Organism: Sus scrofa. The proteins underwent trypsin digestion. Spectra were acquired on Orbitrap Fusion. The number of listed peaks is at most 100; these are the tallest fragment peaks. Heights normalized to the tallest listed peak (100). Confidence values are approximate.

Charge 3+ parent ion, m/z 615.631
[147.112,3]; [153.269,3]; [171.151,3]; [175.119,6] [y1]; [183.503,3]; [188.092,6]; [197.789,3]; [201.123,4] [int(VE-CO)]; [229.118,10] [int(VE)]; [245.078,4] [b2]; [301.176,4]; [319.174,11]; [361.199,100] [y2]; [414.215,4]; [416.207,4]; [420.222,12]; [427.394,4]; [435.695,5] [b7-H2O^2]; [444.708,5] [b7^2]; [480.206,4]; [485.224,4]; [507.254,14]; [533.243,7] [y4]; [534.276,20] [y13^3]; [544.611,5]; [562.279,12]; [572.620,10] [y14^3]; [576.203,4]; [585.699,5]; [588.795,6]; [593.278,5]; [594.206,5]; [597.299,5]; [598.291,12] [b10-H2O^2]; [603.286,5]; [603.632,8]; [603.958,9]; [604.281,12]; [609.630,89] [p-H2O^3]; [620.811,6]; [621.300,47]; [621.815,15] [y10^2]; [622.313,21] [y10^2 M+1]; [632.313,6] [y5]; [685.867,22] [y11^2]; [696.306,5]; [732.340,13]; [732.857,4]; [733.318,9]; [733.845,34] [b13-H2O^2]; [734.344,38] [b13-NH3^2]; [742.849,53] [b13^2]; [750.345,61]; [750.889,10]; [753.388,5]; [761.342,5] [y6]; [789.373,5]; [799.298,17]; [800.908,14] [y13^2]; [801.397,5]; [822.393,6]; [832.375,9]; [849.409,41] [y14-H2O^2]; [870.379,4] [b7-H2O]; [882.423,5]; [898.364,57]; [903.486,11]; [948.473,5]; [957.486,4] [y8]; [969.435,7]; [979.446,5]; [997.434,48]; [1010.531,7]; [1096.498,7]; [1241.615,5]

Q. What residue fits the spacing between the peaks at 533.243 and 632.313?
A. Subtraction gives 99.070, which matches the residue mass of valine (V) (99.068).

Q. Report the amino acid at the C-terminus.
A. R (arginine).

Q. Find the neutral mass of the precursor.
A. A neutral mass of 1843.871 Da follows from (m/z − 1.00728) × 3.

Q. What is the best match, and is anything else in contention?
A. EDTEKERPVEVGDWR
How sure: high, 99%